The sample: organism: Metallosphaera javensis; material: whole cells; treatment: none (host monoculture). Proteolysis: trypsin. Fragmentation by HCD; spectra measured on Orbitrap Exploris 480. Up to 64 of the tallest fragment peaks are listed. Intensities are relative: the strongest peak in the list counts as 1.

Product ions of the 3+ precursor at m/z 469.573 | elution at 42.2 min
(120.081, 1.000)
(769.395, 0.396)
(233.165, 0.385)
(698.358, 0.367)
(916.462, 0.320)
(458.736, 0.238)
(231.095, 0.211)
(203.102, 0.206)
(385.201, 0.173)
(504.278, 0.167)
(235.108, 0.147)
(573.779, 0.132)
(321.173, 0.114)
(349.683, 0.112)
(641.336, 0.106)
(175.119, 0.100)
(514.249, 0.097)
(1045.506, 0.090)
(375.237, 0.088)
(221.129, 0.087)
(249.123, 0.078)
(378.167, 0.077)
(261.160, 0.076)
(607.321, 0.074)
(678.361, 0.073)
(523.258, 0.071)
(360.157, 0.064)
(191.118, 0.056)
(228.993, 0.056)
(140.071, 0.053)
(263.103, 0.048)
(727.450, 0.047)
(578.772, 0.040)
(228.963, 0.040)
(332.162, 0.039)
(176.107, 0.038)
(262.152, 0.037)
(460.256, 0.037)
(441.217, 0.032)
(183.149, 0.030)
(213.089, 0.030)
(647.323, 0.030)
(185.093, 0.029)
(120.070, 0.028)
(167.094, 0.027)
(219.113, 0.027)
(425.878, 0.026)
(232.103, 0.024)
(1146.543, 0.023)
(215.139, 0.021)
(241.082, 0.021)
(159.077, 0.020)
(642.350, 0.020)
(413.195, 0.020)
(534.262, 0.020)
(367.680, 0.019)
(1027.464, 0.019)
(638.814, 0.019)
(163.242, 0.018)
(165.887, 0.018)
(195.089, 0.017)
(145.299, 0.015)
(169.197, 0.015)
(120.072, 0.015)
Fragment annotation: 175.119 (y1 +R) | 262.152 (y2 +S) | 375.237 (y3 +L) | 504.278 (y4 +E) | 641.336 (y5 +H) | 321.173 (y5 2+) | 698.358 (y6 +G) | 349.683 (y6 2+) | 769.395 (y7 +A) | 385.201 (y7 2+) | 916.462 (y8 +F) | 458.736 (y8 2+) | 1045.506 (y9 +E) | 523.258 (y9 2+) | 573.779 (y10 2+ +T) | 261.160 (b2 +LF) | 514.249 (y9-H2O 2+) | 233.165 (a2) | 167.094 (int GH-CO) | 191.118 (int FA-CO) | 195.089 (int GH) | 219.113 (int FA) | 221.129 (int FT-CO) | 249.123 (int FT) | 360.157 (int FTE-H2O) | 378.167 (int FTE) | 413.195 (int FAGH) | 120.081 (imm F)
Leading candidate: LFTEFAGHELSR
Certainty: very strong
Alternatives: none found
Elemental formula: C64H95N17O19 | Explained intensity: 74% | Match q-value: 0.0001 | Precursor neutral mass: 1405.697 Da | Residues the ladder does not order: L1-F2